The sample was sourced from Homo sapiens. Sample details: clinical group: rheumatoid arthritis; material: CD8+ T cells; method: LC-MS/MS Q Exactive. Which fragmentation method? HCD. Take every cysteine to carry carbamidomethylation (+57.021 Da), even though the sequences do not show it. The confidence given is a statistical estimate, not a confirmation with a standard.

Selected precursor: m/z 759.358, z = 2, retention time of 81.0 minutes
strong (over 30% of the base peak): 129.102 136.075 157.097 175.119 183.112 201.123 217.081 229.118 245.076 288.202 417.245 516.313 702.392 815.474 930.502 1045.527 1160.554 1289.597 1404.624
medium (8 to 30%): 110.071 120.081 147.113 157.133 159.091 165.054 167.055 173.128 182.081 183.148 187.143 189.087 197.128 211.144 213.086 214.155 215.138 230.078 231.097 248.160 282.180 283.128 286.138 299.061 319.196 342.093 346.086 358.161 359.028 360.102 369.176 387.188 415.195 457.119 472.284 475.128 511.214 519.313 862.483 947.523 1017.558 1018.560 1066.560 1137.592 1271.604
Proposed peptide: LDEDDDLWVELR [99%]
Molecular formula: C66H100N16O25 | Species: Homo sapiens
Fragment matches: 159.091: immonium W, 175.119: y1+, 201.123: a2+, 217.081: int DE-CO, 229.118: b2+, 245.076: int DE, 288.202: y2+, 342.093: int DED-H2O, 346.086: int DDD, 358.161: b3+, 360.102: int DED, 415.195: int DLW, 417.245: y3+, 475.128: int DEDD, 516.313: y4+, 702.392: y5+, 815.474: y6+, 930.502: y7+, 1045.527: y8+, 1160.554: y9+, 1289.597: y10+, 1404.624: y11+